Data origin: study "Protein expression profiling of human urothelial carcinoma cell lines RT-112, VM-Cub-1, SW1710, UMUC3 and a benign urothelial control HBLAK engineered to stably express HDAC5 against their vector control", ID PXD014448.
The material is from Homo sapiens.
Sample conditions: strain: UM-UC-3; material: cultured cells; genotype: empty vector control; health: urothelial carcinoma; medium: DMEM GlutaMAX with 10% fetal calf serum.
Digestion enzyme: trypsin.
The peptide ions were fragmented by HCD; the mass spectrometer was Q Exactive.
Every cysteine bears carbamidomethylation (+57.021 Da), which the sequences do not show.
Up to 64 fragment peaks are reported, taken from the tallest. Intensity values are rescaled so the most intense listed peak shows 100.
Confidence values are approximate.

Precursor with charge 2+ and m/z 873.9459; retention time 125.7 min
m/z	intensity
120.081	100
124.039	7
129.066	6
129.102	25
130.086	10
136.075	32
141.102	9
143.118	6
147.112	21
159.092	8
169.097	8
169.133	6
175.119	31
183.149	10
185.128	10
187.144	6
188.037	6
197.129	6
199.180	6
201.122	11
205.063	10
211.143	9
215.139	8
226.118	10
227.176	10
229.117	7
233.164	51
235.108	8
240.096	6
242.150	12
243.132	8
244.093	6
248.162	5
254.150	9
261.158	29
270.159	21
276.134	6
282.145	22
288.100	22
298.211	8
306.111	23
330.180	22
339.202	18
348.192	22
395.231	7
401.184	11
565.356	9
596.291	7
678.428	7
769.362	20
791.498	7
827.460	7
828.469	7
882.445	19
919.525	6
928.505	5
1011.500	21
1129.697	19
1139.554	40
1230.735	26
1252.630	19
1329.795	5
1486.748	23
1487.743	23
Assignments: imm. F 120.081 | y1 175.119 | internal IS 201.122 | internal EL-CO 215.139 | a2 233.164 | internal SF 235.108 | internal LQ 242.150 | internal EL 243.132 | b2 261.158 | b3-H2O 330.180 | b3 348.192 | y6 769.362 | y7 882.445 | y8 1011.500 | y9 1139.554 | y10 1252.630 | y12 1486.748 | y12 iso1 1487.743
Match: FISFLQELSCFVTR (prob. 0.99)
Chemical formula: C81H123N19O22S
Monoisotopic mass: 1745.8811 Da
Intensity explained: 49%
Cleavages seen: 8 of 13
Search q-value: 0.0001
Protein: WASH complex subunit 4 (WASHC4, Q2M389)
Precursor neutral mass: 1745.877 Da